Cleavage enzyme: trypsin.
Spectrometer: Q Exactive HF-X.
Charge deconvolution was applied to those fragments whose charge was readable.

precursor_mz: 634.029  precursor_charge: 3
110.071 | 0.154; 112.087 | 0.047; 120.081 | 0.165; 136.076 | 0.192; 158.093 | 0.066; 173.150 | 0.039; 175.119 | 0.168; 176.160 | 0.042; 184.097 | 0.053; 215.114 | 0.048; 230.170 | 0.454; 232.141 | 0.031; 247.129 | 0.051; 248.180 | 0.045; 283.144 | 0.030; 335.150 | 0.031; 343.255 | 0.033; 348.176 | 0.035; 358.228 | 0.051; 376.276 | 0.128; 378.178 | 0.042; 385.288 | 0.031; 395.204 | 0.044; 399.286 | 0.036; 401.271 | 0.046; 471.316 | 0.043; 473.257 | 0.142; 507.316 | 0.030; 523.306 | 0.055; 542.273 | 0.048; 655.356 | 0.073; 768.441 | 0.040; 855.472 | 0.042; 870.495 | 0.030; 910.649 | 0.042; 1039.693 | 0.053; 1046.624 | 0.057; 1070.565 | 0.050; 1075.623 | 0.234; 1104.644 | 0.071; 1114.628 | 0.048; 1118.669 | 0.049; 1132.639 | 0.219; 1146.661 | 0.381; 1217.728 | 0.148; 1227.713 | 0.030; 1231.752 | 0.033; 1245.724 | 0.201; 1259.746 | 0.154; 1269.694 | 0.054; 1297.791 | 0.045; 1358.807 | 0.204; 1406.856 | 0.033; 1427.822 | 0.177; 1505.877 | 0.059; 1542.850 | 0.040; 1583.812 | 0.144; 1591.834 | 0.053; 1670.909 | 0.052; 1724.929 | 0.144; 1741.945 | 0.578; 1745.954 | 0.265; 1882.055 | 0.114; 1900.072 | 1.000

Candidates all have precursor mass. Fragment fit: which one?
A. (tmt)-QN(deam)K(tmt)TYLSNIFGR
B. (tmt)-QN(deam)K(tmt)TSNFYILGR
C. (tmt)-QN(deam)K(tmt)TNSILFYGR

Answer C: (tmt)-QN(deam)K(tmt)TNSILFYGR.

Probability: 99%
Matched peaks:
immonium R-NH3 112.087
immonium F 120.081
immonium Y 136.076
y1-NH3 158.093
y1 175.119
y2-NH3 215.114
cleaved tag 230.170
y2 232.141
b1 358.228
y3-NH3 378.178
y3 395.204
b2 473.257
b5(2+) 523.306
y4 542.273
y5 655.356
y6 768.441
y7 855.472
y9 1070.565
a6 1104.644
b6-H2O 1114.628
b6 1132.639
a7 1217.728
b7-H2O 1227.713
b7 1245.724
b8 1358.807
y10 1427.822
b9 1505.877
y11 1542.850
precursor 1900.072